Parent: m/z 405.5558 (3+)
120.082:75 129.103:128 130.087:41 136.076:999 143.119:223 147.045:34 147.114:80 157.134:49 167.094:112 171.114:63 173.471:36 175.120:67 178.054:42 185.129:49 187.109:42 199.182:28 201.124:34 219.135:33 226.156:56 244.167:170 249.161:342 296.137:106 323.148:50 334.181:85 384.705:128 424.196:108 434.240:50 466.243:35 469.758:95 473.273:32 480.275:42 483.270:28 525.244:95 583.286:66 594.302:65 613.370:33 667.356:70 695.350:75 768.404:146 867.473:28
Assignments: {"147.114": "y_1", "244.167": "y_2", "473.273": "y_4", "667.356": "y_5", "334.181": "y_5++", "768.404": "y_6", "384.705": "y_6++", "867.473": "y_7", "434.240": "y_7++", "469.758": "y_8++", "129.103": "y_1-H2O", "130.087": "y_1-NH3", "226.156": "y_2-H2O", "249.161": "a_2", "143.119": "int AV-CO", "157.134": "int IA-CO", "171.114": "int AV", "185.129": "int IA", "201.124": "int VT", "296.137": "int TH[Carbamidomethyl]", "323.148": "int H[Carbamidomethyl]Q", "424.196": "int TH[Carbamidomethyl]Q", "466.243": "int AVTH[Carbamidomethyl]", "525.244": "int TH[Carbamidomethyl]QT", "136.076": "immonium Y"}
Leading candidate: YIAVTH[Carbamidomethyl]QTPK
Confidence: very likely
PTMs: carbamidomethylation on H6 | Precursor mass error: +0.0 ppm | Bond coverage: 7 of 9 | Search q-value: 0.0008 | Observed mass: 1213.646 Da | Order not shown by the fragments: Y1-I2, Q7-T8

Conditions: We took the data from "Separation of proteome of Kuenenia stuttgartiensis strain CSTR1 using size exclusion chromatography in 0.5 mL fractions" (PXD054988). The sample was taken from Candidatus Kuenenia stuttgartensis. The sample: run type: fraction series; strain: CSTR1; material: cell extract; extract: size exclusion fraction F17 (0.5 mL); fraction: F17. Proteolytic enzyme: trypsin. Acquired on Orbitrap Fusion with HCD.